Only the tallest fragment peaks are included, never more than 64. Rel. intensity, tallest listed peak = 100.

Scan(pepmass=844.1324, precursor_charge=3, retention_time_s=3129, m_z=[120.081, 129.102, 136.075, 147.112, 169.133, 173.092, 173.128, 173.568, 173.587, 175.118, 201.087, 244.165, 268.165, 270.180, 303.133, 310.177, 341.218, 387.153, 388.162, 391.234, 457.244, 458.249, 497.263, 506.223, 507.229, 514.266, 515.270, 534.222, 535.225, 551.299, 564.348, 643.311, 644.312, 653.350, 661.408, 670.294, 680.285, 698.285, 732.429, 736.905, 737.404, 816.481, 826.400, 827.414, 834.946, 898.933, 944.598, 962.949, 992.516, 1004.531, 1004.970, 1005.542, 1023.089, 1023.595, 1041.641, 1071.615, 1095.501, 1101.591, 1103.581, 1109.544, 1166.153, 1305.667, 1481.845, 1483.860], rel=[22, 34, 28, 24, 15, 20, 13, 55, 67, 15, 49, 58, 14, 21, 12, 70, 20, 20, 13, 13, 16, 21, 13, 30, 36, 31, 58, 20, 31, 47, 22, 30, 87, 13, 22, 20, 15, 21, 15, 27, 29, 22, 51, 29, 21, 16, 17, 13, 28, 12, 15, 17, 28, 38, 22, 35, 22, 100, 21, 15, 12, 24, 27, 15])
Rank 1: AETSPPPVAAKPVALPGSQGTSLNLK, probability 0.90
Mods: none
Chemical formula: C112H188N30O36
Monoisotopic mass: 2529.3803 Da
Error: -1.9 ppm
Intensity explained: 31%
Source protein: Cordon-bleu protein-like 1 (Cobll1, Q3UMF0)
Position in protein: 1089-1114
Stretches of unproven order: A1-E2, T3-S4, P6-K11, P12-L15, G17-Q19, G20-S22, L23-L25
Ion assignments:
129.102: y1-H2O
147.112: y1
173.092: a2
201.087: b2
244.165: y4 2+
268.165: int PVA
341.218: int LNL
391.234: int PPPV
551.299: y11 2+
564.348: int PPVAAK
732.429: y7
1004.531: y10
1023.089: y21 2+
1023.595: y21 2+ 13C
1071.615: y22 2+
1101.591: y11
1481.845: y15

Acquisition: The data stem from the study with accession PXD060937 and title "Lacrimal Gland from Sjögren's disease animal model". This one is from Mus musculus. Experimental condition: material: lacrimal gland; strain: BALB/c; health: healthy control; time: 38 weeks of age; extract: urea lysate, S-Trap tryptic digest. The proteins were cleaved with trypsin. The instrument was Orbitrap Fusion ETD, and the fragmentation method was HCD.